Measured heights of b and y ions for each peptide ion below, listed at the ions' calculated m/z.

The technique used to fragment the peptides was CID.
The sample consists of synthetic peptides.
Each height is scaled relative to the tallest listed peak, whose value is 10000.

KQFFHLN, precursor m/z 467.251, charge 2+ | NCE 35
133.06		309 y1
246.14		2257 y2
257.16		515 b2
276.15		250 b4++
339.17		442 y5++
344.68		7275 b5++
383.20		2401 y3
401.22		10000 b6++
403.20		798 y6++
404.23		963 b3
530.27		1886 y4
551.30		1229 b4
677.34		3857 y5
688.36		8057 b5
801.44		2183 b6
805.40		5352 y6

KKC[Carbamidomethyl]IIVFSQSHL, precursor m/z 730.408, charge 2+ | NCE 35
257.20		814 b2
269.16		772 y2
356.19		1145 y3
409.21		118 y7++
417.23		473 b3
445.27		160 b7++
484.25		525 y4
522.30		204 y9++
530.31		1746 b4
571.28		4067 y5
596.33		33 b10++
602.31		1294 y10++
643.40		3467 b5
664.86		7466 b11++
666.36		10000 y11++
718.35		4321 y6
742.46		2720 b6
817.42		4880 y7
889.53		2917 b7
930.50		3472 y8
976.56		662 b8
1043.59		2153 y9
1104.62		837 b9
1191.66		1620 b10
1203.62		4009 y10
1331.71		526 y11

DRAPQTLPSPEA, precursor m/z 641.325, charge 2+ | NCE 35
219.10		49 y2
272.14		184 b2
316.15		1934 y3
335.17		26 b6++
343.17		175 b3
403.18		182 y4
440.23		502 b4
440.24		502 b8++
500.24		7480 y5
568.28		517 b5
596.80		1650 b11++
613.32		1212 y6
669.33		646 b6
714.37		291 y7
782.42		10000 b7
842.43		1108 y8
879.47		206 b8
939.48		239 y9
966.50		1383 b9
1010.52		274 y10
1063.55		100 b10

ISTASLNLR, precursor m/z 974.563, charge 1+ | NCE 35
288.20		2158 y2
373.21		1271 b4
402.25		3191 y3
460.24		3237 b5
515.33		4971 y4
573.32		1849 b6
602.36		3994 y5
673.40		7549 y6
687.37		4810 b7
774.45		10000 y7
800.45		4810 b8
861.48		2542 y8